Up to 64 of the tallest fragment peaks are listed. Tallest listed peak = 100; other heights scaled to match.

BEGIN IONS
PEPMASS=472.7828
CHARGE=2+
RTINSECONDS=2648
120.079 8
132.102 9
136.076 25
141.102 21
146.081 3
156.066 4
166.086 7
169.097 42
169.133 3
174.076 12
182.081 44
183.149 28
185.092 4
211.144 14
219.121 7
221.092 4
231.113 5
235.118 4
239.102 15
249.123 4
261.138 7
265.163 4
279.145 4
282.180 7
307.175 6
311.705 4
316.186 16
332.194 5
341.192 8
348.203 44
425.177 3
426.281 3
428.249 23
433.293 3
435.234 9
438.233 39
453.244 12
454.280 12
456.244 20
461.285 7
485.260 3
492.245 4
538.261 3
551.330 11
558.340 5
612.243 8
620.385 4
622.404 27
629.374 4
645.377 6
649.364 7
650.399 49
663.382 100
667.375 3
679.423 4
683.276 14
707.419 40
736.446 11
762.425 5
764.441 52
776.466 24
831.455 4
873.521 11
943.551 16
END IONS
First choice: APIPLHPSL - very strong
Precursor error: +2.1 ppm; Matched intensity: 35%; Bond coverage: 6 of 8; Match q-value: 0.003; Protein: Protein odd-skipped-related 2 (OSR2, Q8N2R0); Location: 8-16
What each peak is: 132.102: y1, 141.102: a2, 169.097: b2, 282.180: b3, 316.186: y3, 332.194: y6 2+, 348.203: internal PLH, 435.234: y4-H2O, 453.244: y4, 461.285: internal IPLH, 558.340: internal PIPLH, 629.374: b6, 645.377: y6-H2O, 663.382: y6, 776.466: y7, 873.521: y8

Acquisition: Sample organism: Homo sapiens. Sample details: strain: C1R.B*07:02; material: B-lymphoblastoid cells; genotype: transfected with HLA-B*07:02; treatment: uninfected; extract: HLA class I peptides immunopurified with W6/32 antibody; fraction: pool 9. Data were acquired on peptides that had not been treated with a protease. Analysis was carried out on Q Exactive.